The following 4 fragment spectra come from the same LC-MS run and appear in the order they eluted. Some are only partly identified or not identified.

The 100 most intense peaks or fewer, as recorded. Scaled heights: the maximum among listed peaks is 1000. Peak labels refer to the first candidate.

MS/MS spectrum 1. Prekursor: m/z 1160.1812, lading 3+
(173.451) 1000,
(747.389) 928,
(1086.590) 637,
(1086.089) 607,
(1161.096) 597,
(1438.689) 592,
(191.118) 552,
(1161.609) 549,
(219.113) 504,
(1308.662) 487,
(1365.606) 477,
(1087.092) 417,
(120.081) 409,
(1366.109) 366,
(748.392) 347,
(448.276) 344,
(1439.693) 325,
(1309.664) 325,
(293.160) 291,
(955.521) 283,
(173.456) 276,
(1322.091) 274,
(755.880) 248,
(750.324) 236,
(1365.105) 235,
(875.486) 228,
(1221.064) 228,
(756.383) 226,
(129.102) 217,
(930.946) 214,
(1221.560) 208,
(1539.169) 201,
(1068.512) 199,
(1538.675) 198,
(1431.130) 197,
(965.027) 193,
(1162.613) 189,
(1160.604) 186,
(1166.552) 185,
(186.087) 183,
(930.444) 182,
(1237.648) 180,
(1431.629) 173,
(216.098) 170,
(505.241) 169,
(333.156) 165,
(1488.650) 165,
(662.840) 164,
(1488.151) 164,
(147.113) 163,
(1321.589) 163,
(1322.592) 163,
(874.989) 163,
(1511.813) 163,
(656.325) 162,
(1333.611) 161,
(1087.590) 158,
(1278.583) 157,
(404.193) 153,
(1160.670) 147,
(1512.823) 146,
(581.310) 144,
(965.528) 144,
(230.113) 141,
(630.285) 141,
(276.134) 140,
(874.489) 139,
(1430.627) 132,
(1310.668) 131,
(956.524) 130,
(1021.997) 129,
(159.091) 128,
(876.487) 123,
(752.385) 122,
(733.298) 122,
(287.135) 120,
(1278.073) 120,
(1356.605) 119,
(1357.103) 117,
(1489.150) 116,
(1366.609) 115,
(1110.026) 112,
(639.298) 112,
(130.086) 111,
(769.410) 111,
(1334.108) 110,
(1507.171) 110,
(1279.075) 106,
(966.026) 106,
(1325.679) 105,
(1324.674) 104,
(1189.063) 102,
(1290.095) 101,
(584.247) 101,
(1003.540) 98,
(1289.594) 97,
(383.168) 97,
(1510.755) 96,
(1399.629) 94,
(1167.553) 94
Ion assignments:
- 747.389: y7
- 191.118: a2
- 219.113: b2
- 1365.606: y24 2+ isotope
- 120.081: Imm-F
- 1366.109: y24 2+ 2nd isotope
- 748.392: y7 isotope
- 448.276: y4
- 1322.091: y23 2+ isotope
- 755.880: y13 2+
- 750.324: b7
- 1365.105: y24 2+
- 875.486: y8
- 756.383: y13 2+ isotope
- 129.102: y1-H2O
- 930.946: y16 2+ isotope
- 1431.130: y25 2+ isotope
- 186.087: int(GQ)
- 930.444: y16 2+
- 1431.629: y25 2+ 2nd isotope
- 216.098: int(TN)
- 505.241: b5
- 333.156: int(FGQ)
- 662.840: y12 2+
- 147.113: y1
- 1321.589: y23 2+
- 1322.592: y23 2+ 2nd isotope
- 1278.583: y22 2+ isotope
- 404.193: b4
- 581.310: y11 2+
- 230.113: int(QT)
- 276.134: b3
- 1430.627: y25 2+
- 159.091: Imm-W
- 876.487: y8 isotope
- 733.298: b7-NH3
- 287.135: int(GQT)
- 1278.073: y22 2+
- 1366.609: y24 2+ 3rd isotope
- 130.086: y1-NH3
- 1279.075: y22 2+ 2nd isotope
- 1325.679: y12 isotope
- 1324.674: y12
- 1290.095: y23-CH4SO 2+ isotope
- 1003.540: y9
- 1289.594: y23-CH4SO 2+
- 1510.755: y13
Candidates:
#1 AFGQTNMSSN(deam)GTM(ox)FQSFDWYGTQKPSDSTIK | 99%
Chemical formula: C151H220N38O53S2; Explained intensity: 45%; Backbone bonds with an ion: 17 of 30; From protein: DUF3373 domain-containing protein (SMUL_3260, A0AA86ARK4); Location: 121-151; Organism: Sulfurospirillum multivorans

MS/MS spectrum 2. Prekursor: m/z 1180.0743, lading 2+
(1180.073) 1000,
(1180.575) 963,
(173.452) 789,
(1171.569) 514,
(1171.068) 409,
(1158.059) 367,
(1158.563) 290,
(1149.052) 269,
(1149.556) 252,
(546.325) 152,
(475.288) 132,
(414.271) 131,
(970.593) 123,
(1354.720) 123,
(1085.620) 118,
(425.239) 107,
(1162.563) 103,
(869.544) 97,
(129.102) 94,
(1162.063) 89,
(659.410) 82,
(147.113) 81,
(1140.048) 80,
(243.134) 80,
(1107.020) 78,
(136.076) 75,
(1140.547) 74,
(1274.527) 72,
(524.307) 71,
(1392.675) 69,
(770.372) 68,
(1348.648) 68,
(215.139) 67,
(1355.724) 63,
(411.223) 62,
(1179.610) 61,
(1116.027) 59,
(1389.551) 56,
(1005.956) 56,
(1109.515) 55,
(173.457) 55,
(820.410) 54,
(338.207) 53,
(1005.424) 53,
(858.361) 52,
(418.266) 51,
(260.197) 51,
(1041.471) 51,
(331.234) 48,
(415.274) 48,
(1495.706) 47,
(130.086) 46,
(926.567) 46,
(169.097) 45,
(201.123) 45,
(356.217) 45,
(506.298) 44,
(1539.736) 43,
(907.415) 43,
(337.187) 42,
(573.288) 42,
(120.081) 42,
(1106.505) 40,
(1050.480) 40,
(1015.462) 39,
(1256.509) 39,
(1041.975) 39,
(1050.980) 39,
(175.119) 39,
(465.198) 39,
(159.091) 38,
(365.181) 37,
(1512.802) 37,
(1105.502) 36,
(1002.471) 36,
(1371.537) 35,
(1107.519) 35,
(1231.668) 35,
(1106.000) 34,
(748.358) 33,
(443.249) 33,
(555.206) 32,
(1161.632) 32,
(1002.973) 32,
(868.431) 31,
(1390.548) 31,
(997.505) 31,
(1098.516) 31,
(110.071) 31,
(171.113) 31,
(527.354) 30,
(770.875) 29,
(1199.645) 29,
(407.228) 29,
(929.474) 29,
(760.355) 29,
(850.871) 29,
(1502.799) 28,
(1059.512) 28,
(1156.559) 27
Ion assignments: none made
Candidates: no peptide assigned

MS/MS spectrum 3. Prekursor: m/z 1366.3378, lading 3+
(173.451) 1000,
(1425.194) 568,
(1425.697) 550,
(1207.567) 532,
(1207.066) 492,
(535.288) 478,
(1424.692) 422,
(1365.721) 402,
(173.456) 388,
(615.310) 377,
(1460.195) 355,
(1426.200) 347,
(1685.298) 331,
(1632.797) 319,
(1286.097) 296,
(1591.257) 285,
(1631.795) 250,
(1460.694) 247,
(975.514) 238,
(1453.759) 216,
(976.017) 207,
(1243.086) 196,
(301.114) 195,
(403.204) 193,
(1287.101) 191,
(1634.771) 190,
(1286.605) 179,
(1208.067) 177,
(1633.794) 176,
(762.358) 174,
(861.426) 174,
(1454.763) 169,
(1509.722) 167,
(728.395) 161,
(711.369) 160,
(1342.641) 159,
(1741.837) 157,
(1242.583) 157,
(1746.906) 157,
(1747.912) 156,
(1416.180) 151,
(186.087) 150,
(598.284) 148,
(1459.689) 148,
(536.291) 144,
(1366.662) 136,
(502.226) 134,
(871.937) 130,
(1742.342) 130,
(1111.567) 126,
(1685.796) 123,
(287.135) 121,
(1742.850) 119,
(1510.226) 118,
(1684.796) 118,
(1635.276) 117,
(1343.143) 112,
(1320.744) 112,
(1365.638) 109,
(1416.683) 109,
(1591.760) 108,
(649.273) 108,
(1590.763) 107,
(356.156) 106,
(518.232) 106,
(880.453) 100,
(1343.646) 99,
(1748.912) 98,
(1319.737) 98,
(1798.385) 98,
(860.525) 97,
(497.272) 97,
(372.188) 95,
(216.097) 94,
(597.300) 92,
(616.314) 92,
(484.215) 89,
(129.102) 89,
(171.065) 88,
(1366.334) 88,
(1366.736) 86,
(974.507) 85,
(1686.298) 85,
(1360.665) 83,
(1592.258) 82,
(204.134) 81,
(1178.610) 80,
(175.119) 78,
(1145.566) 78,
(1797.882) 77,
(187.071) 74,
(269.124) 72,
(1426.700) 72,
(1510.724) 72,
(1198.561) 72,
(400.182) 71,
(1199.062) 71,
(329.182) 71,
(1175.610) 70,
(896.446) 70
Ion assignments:
- 1207.567: y21 2+ isotope
- 1207.066: y21 2+
- 615.310: b6
- 1460.195: y26 2+ isotope
- 1685.298: y30 2+ isotope
- 1286.097: y23 2+
- 1591.257: y28 2+ isotope
- 1460.694: y26 2+ 2nd isotope
- 975.514: y8 isotope
- 1243.086: y22 2+ isotope
- 403.204: y3
- 1287.101: y23 2+ 2nd isotope
- 1286.605: y23 2+ isotope
- 1208.067: y21 2+ 2nd isotope
- 762.358: y6
- 861.426: y7
- 728.395: b7
- 711.369: b7-NH3
- 1342.641: y24 2+
- 1242.583: y22 2+
- 1416.180: y25 2+
- 186.087: b2
- 598.284: b6-NH3
- 1459.689: y26 2+
- 502.226: b5
- 871.937: y15 2+
- 1111.567: y9
- 1685.796: y30 2+ 2nd isotope
- 287.135: b3
- 1684.796: y30 2+
- 1343.143: y24 2+ isotope
- 1416.683: y25 2+ isotope
- 1591.760: y28 2+ 2nd isotope
- 649.273: y5
- 1590.763: y28 2+
- 356.156: b4-H2O
- 518.232: y4
- 1343.646: y24 2+ 2nd isotope
- 1798.385: y32 2+ isotope
- 597.300: b6-H2O
- 616.314: b6 isotope
- 484.215: b5-H2O
- 974.507: y8
- 1686.298: y30 2+ 3rd isotope
- 1592.258: y28 2+ 3rd isotope
- 1178.610: b11
- 175.119: y1
- 1797.882: y32 2+
- 269.124: b3-H2O
- 1198.561: y21-NH3 2+
- 1199.062: y21-NH3 2+ isotope
- 329.182: int(SQL)
Candidates:
#1 NATSQLLTSYVSFISAPTQNDDGSMKEVHIVLMDNNR via the M+1 peak | 99%
Chemical formula: C174H279N49O61S2; Explained intensity: 48%; Backbone bonds with an ion: 21 of 36; From protein: Oxidoreductase, YkgE/YkgF-like (SMUL_1318, A0AA86ALB8); Location: 253-289; Organism: Sulfurospirillum multivorans

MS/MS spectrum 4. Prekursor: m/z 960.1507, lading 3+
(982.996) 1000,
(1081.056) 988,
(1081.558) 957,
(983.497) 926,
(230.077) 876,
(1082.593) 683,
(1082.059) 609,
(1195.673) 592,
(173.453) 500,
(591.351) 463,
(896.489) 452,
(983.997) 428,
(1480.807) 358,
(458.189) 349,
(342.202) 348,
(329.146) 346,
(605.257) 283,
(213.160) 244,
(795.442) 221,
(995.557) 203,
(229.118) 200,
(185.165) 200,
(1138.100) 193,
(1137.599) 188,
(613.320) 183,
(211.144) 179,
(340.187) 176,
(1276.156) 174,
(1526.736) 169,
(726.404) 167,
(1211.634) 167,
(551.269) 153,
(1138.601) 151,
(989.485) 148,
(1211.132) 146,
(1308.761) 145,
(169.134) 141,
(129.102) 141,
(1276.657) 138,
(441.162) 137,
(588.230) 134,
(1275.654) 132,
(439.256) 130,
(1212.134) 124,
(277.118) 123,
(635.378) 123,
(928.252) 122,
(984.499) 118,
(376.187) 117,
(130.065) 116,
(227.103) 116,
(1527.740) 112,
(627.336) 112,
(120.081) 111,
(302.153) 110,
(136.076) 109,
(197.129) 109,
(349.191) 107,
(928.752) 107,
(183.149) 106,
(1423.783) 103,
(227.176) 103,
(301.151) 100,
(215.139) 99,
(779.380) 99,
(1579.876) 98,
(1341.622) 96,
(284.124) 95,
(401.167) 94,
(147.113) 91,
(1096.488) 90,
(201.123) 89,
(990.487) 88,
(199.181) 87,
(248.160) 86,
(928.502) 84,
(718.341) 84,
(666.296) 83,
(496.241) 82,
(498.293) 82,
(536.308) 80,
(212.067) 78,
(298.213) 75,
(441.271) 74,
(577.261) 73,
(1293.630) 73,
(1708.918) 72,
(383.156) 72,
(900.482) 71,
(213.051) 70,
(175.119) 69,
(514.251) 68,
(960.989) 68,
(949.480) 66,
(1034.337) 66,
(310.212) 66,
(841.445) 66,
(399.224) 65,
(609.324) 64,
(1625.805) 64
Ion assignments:
- 982.996: y18 2+
- 1081.056: y20 2+
- 1081.558: y20 2+ isotope
- 983.497: y18 2+ isotope
- 230.077: b2
- 1082.059: y20 2+ 2nd isotope
- 983.997: y18 2+ 2nd isotope
- 458.189: b4
- 342.202: int(ELV)
- 329.146: b3
- 605.257: b5
- 1138.100: y21 2+ isotope
- 1137.599: y21 2+
- 340.187: int(PEL)
- 1276.156: y23 2+ isotope
- 1526.736: y14
- 1211.634: y22 2+ isotope
- 551.269: y5
- 1138.601: y21 2+ 2nd isotope
- 1211.132: y22 2+
- 129.102: y1-H2O
- 1276.657: y23 2+ 2nd isotope
- 441.162: b4-NH3
- 588.230: b5-NH3
- 1275.654: y23 2+
- 439.256: int(VPEL)
- 1212.134: y22 2+ 2nd isotope
- 635.378: int(PVPELV)
- 984.499: y18 2+ 3rd isotope
- 376.187: int(VEF)
- 1527.740: y14 isotope
- 120.081: Imm-F
- 136.076: Imm-Y
- 349.191: y3
- 301.151: a3
- 779.380: y7
- 1341.622: y12
- 147.113: y1
- 201.123: y2-NH3
- 718.341: b6
- 666.296: y6
- 536.308: int(PVPEL)
- 212.067: b2-H2O
- 577.261: a5
- 213.051: b2-NH3
- 949.480: y9
- 310.212: int(IPV)
- 399.224: int(ELVG)
- 1625.805: y15
Candidates:
#1 NN(deam)VEFIPVPELVGKDNYAVLDAMMAK | 55%
#2 N(deam)NVEFIPVPELVGKDNYAVLDAMMAK | 40%
From protein: Aldehyde ferredoxin oxidoreductase (aor, A0AA86AMM1); Location: 125-150; Organism: Sulfurospirillum multivorans

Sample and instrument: Organisms in this study: Sulfurospirillum multivorans and Sulfurospirillum cavolei NBRC 109482. Sample conditions: material: cells; extract: crude extract, short SDS gel cleanup. Protein cleavage by trypsin. MS2 spectra: HCD, acquired on Orbitrap Fusion.